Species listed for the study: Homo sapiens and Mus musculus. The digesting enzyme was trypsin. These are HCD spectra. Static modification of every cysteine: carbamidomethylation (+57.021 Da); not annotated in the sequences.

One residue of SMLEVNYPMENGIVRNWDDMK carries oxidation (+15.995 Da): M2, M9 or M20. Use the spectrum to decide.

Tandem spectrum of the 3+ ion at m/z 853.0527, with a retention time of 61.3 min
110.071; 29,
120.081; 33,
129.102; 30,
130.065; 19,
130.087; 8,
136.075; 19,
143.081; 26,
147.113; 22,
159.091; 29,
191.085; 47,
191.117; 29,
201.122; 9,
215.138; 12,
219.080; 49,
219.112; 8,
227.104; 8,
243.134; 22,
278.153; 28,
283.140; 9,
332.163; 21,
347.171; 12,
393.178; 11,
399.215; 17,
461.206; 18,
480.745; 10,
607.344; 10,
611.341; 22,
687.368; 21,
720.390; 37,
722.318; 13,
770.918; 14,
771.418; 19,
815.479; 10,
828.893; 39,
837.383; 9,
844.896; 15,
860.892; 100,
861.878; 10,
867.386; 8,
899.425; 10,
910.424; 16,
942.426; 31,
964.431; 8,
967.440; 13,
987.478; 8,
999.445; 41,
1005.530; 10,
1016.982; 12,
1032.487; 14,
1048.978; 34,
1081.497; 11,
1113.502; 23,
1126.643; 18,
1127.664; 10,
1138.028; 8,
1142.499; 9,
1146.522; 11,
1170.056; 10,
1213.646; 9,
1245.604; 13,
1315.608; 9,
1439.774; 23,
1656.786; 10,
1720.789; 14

The ions b2+ at 219.080, y14++ at 860.892 and y16++ at 999.445 fit M9 and not M2. A fit to y2+ at 278.153, y3+ at 393.178 and y7+ at 964.431 is obtained with M9 and not with M20. The modification is placed on M9, which gives SMLEVNYPM(+15.99)ENGIVRNWDDMK.

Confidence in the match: very strong, 99%
Peak annotations: 129.102 is y1-H2O+, 130.087 is y1-NH3+, 136.075 is imm. Y, 147.113 is y1+, 159.091 is imm. W, 191.085 is a2+, 215.138 is internal-LE-CO, 219.080 is b2+, 243.134 is internal-LE, 278.153 is y2+, 332.163 is b3+, 393.178 is y3+, 461.206 is b4+, 828.893 is y14-CH4SO++, 837.383 is b7+, 860.892 is y14++, 910.424 is y15-CH4SO++, 942.426 is y15++, 964.431 is y7+, 967.440 is y16-CH4SO++, 999.445 is y16++, 1016.982 is y17-CH4SO++, 1048.978 is y17++, 1081.497 is y18-CH4SO++, 1113.502 is y18++, 1170.056 is y19++, 1656.786 is y14-CH4SO+, 1720.789 is y14+